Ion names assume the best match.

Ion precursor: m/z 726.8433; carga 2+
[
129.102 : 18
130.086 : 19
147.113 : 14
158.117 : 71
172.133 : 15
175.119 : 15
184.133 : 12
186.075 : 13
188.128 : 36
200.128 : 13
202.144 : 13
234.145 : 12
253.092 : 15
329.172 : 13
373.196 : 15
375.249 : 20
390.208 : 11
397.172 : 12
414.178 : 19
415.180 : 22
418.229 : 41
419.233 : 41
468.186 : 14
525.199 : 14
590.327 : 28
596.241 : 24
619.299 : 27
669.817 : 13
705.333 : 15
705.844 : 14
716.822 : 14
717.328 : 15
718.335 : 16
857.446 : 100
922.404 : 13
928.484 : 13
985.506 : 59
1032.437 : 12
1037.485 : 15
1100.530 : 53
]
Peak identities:
y1 +R 175.12
y4 +GGT 390.21
y9 857.45
y10 +A 928.48
y11 +G 985.51
y12 +D 1100.53
y13^2 +H 619.30
y14^2 +T 669.82
b4 468.19
b5 +G 525.20
b6 +A 596.24
precursor-NH3^2 718.34
Sequence: [Carbamyl]-ATHDGAPELGAGGTR
Estimated probability: 0.99
Formula: C58H93N21O23 | Precursor error: -2.3 ppm | Explained intensity: 39% | Bonds covered: 8 of 14 | Species: Homo sapiens

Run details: Taxon: Homo sapiens. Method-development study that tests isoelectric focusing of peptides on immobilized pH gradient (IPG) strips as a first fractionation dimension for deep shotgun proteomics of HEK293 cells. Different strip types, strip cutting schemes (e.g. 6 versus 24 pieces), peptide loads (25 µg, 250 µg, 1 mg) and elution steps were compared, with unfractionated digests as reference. Enzyme used for proteolysis: trypsin. Note that fragmentation was by HCD.